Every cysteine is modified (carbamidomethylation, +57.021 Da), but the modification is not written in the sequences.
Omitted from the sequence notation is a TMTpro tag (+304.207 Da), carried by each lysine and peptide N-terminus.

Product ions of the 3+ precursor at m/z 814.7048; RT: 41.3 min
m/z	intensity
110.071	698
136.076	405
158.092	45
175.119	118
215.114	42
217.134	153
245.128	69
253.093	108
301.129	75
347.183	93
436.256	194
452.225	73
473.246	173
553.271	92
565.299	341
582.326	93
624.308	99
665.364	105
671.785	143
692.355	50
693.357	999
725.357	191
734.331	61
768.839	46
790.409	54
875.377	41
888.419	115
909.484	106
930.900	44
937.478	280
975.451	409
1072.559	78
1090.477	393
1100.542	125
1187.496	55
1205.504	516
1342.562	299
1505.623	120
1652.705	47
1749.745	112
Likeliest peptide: MEQPFYHDDSYTATGYGR
Estimated confidence: almost certain
Alternatives: none
Formula: C102[13C]7H153N25[15N]2O35S | Precursor error: +0.3 ppm | Bonds covered: 15 of 17 | From protein: Transcription factor JunB (JUNB, P17275) | Stretches of unproven order: G15-G17
Peak identities:
110.071	698	Imm-H
136.076	405	Imm-Y
158.092	45	y1-NH3+
175.119	118	y1+
215.114	42	y2-NH3+
217.134	153	internal PF-CO
245.128	69	internal PF
253.093	108	internal HD
301.129	75	internal YH
347.183	93	?
436.256	194	b1+
452.225	73	y4+
473.246	173	?
553.271	92	y5+
565.299	341	b2+
582.326	93	?
624.308	99	y6+
665.364	105	a3+
671.785	143	y12++
692.355	50	?
693.357	999	b3+
725.357	191	y7+
734.331	61	b9++
768.839	46	b10-H2O++
790.409	54	b4+
875.377	41	y15++
888.419	115	y8+
909.484	106	a5+
930.900	44	y16-NH3++
937.478	280	b5+
975.451	409	y9+
1072.559	78	?
1090.477	393	y10+
1100.542	125	b6+
1187.496	55	y11-H2O+
1205.504	516	y11+
1342.562	299	y12+
1505.623	120	y13+
1652.705	47	y14+
1749.745	112	y15+

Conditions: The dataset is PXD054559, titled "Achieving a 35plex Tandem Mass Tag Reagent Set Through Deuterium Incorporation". Sample from Homo sapiens. Recorded for this sample: material: cells. The proteins were cleaved with trypsin. MS/MS fragmentation: HCD.